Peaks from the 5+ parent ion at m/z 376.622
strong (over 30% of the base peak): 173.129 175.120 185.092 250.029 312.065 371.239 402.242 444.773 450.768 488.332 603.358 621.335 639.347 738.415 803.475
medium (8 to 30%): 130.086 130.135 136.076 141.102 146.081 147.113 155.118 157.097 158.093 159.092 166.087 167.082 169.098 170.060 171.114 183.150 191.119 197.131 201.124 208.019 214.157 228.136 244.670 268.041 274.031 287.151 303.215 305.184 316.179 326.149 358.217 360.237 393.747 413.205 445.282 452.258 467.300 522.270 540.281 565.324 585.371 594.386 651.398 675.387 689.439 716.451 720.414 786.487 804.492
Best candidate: TSHITVVVAAPSLDGKRK, very strong, 99%
Modified residues: none | Calculated mass: 1878.0687 Da | Species: Nitrospira moscoviensis | Precursor neutral mass: 1878.074 Da | Stretches of unproven order: T1-H3, I4-T5, V8-A10, G15-K16
Explained peaks: y1-17 = 130.086 | y1 = 147.113 | y4^2 = 244.670 | y2 = 303.215 | b3 = 326.149 | y7^2 = 402.242 | int(PSLD) = 413.205 | y8^2 = 450.768 | y4 = 488.332 | b5-18 = 522.270 | b5 = 540.281 | y5 = 603.358 | b6-18 = 621.335 | b6 = 639.347 | y6 = 716.451 | b7-18 = 720.414 | b7 = 738.415 | y7 = 803.475

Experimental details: Species of origin: Nitrospira moscoviensis. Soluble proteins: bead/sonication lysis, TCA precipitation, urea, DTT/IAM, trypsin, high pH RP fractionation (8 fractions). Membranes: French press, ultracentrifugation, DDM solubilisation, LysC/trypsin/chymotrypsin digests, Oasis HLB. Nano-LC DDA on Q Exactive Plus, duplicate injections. Proteolysis was carried out with trypsin.